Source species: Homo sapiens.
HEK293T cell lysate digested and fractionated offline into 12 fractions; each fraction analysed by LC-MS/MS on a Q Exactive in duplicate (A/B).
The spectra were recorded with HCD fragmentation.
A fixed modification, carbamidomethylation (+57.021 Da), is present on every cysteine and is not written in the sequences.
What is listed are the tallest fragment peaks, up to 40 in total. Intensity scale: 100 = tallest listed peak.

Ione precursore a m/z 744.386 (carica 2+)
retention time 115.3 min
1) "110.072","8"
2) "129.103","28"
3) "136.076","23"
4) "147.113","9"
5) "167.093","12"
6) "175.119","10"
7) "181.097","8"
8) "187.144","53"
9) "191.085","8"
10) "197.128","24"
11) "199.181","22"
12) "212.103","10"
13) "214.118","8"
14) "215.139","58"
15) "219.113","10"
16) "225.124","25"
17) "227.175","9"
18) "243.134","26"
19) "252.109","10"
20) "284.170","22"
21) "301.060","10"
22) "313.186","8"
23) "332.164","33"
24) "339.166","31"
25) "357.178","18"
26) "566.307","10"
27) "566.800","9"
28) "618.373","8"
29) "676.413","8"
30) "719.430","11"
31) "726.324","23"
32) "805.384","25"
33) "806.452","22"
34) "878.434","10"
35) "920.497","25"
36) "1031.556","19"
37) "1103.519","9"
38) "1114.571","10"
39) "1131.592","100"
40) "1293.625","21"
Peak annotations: 147.113 [y1+ +K], 618.373 [y5+], 719.430 [y6+ +T], 806.452 [y7+ +S], 920.497 [y8+ +N], 1131.592 [y10+ +PN], 566.307 [y10++], 243.134 [b2+ +EL], 357.178 [b3+ +N], 129.103 [y1-H2O+], 1114.571 [y10-NH3+], 225.124 [b2-H2O+], 339.166 [b3-H2O+], 215.139 [a2+], 212.103 [NP internal]
First choice: ELNPNNSTAMLRK, almost certain
Modifications: none; Formula: C61H106N20O21S; Intensity explained: 49%; Cleavages seen: 7 of 12; Species: Homo sapiens; Order not shown by the fragments: E1-L2, P4-N5, A9-R12